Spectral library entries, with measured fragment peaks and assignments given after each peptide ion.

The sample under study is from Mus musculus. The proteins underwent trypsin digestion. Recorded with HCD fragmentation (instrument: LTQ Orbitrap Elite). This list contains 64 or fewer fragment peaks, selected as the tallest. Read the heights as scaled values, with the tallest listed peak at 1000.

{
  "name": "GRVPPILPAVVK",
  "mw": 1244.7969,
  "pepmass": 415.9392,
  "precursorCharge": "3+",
  "masses": [120.081,129.102,130.086,133.086,136.076,141.102,147.113,160.043,166.061,169.097,173.129,175.119,178.053,178.284,183.149,191.632,201.124,205.630,210.026,214.130,234.124,235.145,240.159,241.998,246.182,249.160,251.151,254.156,257.174,261.164,262.171,268.166,285.204,286.141,290.133,296.701,310.698,313.199,317.706,318.128,339.240,345.250,353.248,360.204,367.236,371.229,381.254,399.229,402.247,410.252,435.273,513.340,515.333,582.340,586.393,592.394,620.389,626.424,630.402,701.410,705.477,733.472,739.509,871.524],
  "heights": [61,192,58,48,196,67,128,41,51,296,88,269,65,88,47,278,49,164,186,40,60,125,148,67,184,72,131,229,333,42,54,484,40,93,137,183,73,660,91,47,147,111,69,287,223,81,62,81,54,110,57,979,275,321,171,480,1000,232,54,169,99,116,43,70],
  "annotation": ["","y1-H2O","y1-NH3","","","PA-CO internal","y1","","","PA internal","y3++","","","","","","","b4++","","b2","","","","","y2","","","b5++","y5++","","","PAV internal","a3","","","","b6++","b3","","","","y3","","","b7++","","LPAV internal","","","b4","","y5","","","","a6","b6","y6","","","a7","b7","y7",""]
}
Confidence: 99%